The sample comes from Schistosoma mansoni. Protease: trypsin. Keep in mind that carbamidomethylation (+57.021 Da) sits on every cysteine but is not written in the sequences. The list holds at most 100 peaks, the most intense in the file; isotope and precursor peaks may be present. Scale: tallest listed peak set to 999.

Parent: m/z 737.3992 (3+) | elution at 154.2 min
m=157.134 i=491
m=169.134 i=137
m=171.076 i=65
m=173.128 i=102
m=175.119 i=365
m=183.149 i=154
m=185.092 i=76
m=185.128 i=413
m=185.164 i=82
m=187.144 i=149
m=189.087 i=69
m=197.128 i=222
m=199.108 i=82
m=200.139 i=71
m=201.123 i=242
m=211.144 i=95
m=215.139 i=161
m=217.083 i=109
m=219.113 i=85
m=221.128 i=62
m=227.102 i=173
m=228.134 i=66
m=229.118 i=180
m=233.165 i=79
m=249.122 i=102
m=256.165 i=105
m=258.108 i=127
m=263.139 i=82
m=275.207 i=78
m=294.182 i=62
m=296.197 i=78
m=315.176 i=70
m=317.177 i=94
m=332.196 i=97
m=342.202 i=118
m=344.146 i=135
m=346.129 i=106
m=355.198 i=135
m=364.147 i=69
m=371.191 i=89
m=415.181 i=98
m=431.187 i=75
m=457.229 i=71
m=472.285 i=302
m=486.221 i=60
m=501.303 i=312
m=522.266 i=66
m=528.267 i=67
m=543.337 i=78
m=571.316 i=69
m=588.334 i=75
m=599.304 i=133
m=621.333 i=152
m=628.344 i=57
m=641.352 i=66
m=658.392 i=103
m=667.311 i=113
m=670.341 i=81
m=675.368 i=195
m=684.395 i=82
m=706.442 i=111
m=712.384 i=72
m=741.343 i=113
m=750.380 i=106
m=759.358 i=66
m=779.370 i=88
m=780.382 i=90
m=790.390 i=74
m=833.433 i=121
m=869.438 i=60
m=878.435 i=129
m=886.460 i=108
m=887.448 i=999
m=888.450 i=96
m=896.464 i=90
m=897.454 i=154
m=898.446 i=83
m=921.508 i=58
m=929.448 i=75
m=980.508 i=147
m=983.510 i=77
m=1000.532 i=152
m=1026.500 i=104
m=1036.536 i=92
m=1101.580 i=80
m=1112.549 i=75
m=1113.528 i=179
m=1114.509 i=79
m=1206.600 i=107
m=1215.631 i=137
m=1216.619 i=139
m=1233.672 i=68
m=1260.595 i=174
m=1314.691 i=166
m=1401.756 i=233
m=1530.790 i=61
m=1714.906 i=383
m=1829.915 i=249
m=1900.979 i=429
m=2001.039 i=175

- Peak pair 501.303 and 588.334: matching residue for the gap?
  The peaks are 87.031 apart, matching serine (S) with residue mass 87.032.

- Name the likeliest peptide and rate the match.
  * ALAADLDLLVNTIPN[Deamidated]SSPEKK: high

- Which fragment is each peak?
  a2+	157.134
b2+	185.128
b3+	256.165
int(AAD)	258.108
y2+	275.207
int(LDL)	342.202
int(DLD)	344.146
int(PEK)	355.198
int(LAAD)	371.191
int(ADLD)	415.181
int(DLDL)	457.229
y4+	501.303
y5+	588.334
y11-H2O++	599.304
b7+	670.341
y6+	675.368
y7+	790.390
y8-H2O+	869.438
y8+	887.448
y8+ isotope	888.450
y9-NH3+	983.510
y9+	1000.532
y10+	1101.580
y11+	1215.631
y12+	1314.691